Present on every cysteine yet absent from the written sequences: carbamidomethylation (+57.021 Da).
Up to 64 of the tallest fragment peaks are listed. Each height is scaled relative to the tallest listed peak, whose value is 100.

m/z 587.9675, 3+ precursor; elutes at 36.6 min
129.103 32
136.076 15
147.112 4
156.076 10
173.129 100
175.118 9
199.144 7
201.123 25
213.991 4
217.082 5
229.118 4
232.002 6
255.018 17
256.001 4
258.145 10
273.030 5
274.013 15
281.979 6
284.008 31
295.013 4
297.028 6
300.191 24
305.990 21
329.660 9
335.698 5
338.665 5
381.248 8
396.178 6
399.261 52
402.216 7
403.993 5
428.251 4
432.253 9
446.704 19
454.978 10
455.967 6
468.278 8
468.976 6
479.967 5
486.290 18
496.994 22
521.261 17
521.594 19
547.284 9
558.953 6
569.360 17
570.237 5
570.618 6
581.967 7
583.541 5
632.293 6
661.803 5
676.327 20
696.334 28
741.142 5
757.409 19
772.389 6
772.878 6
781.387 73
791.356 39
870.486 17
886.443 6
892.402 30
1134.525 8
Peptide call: SLGLKEELTDEDREK
Match confidence: confident
PTMs: none
Chemical formula: C73H124N20O30
Theoretical neutral mass: 1760.8792 Da
Precursor mass error: +0.8 ppm
Cleavages seen: 13 of 14
Organism: Homo sapiens
Peak annotations:
129.103 32 y1-H2O
136.076 15 n/a
147.112 4 y1
156.076 10 n/a
173.129 100 a2
175.118 9 n/a
199.144 7 n/a
201.123 25 b2
213.991 4 n/a
217.082 5 int. TD
229.118 4 n/a
232.002 6 n/a
255.018 17 n/a
256.001 4 n/a
258.145 10 b3
273.030 5 n/a
274.013 15 n/a
281.979 6 n/a
284.008 31 n/a
295.013 4 n/a
297.028 6 n/a
300.191 24 n/a
305.990 21 n/a
329.660 9 y5-H2O++
335.698 5 n/a
338.665 5 y5++
381.248 8 n/a
396.178 6 y6++
399.261 52 n/a
402.216 7 n/a
403.993 5 n/a
428.251 4 int. GLKE
432.253 9 y3
446.704 19 y7++
454.978 10 n/a
455.967 6 n/a
468.278 8 n/a
468.976 6 n/a
479.967 5 n/a
486.290 18 n/a
496.994 22 n/a
521.261 17 y13+++
521.594 19 y13+++ isotope
547.284 9 y4
558.953 6 y14+++
569.360 17 n/a
570.237 5 n/a
570.618 6 n/a
581.967 7 prec-H2O+++
583.541 5 n/a
632.293 6 y10++
661.803 5 n/a
676.327 20 y5
696.334 28 y11++
741.142 5 n/a
757.409 19 b7
772.389 6 y13-H2O++
772.878 6 y13-NH3++
781.387 73 y13++
791.356 39 y6
870.486 17 b8
886.443 6 n/a
892.402 30 y7
1134.525 8 y9

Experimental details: The sample was sourced from Homo sapiens. Fragmentation = HCD.